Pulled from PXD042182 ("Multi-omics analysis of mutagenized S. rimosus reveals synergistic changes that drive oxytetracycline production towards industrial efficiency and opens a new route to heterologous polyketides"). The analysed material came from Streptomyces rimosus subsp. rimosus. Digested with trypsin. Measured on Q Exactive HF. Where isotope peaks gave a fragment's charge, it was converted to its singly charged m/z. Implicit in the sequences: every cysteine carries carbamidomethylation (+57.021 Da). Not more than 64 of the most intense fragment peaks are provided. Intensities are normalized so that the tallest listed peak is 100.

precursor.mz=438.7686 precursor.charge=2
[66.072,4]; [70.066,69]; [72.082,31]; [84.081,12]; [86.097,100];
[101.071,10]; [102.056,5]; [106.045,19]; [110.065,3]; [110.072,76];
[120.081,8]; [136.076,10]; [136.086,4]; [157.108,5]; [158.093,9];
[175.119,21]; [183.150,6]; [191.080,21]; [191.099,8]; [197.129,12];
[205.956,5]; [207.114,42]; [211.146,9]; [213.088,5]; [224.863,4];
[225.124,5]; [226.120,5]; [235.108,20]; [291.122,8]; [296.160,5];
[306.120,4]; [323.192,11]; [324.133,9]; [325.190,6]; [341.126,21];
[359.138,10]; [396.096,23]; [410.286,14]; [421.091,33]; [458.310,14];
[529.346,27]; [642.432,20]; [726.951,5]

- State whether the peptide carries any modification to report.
  No modification to report.

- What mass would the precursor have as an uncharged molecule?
  From (m/z − 1.00728) × 2 we get 875.523 Da.

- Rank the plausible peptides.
  SFIAGLLR
How sure: 99%

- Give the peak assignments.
  imm. L/I 86.097
imm. F 120.081
y1-H2O 157.108
y1-NH3 158.093
y1 175.119
a2 207.114
b2 235.108
y4 458.310
y5 529.346
y6 642.432

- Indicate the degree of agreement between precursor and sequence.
  Compared with the calculated m/z (438.7687), the error amounts to -0.3 ppm.

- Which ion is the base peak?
  m/z 86.097 is labelled imm. L/I, which refers to the immonium ion of leucine or isoleucine.

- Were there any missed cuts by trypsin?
  Missed sites: 0.

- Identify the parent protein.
  Glutamine synthetase 2 (glnA2, A0ABY3Z964), residues 271 to 278.